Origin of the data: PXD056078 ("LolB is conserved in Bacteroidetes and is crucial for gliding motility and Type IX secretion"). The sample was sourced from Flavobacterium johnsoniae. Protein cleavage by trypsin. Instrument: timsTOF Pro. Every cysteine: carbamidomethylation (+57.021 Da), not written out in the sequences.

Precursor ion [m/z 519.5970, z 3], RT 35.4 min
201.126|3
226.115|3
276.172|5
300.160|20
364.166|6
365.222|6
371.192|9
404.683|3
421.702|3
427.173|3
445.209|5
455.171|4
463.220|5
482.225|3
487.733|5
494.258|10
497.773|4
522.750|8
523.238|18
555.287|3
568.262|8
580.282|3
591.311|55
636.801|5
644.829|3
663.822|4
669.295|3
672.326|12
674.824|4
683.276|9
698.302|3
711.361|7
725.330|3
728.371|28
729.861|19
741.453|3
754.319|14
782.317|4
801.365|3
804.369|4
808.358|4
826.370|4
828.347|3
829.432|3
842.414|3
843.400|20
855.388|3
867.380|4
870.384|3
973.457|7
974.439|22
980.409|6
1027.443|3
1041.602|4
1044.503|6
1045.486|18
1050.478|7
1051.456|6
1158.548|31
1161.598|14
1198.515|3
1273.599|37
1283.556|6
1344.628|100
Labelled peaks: 276.17 y(2)-H2O; 365.22 y(3); 371.19 internal ADLA; 445.21 internal PEAF; 455.17 internal AMN(deam)H; 487.73 y(8)++; 494.26 y(4); 523.24 y(9)++; 591.31 y(5); 663.82 y(12)-H2O++; 728.37 y(6); 826.37 y(7)-NH3; 843.40 y(7); 974.44 y(8); 1045.49 y(9); 1158.55 y(10); 1273.60 y(11); 1344.63 y(12)
Peptide call: VLADLAMN(deam)HPEAFK, 0.98
Elemental formula: C70H109N17O21S | Calculated monoisotopic mass: 1555.7705 Da | Error: -0.8 ppm | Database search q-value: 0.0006 | Protein: Large ribosomal subunit protein bL20 (rplT, A5FP04) | Precursor neutral mass: 1555.769 Da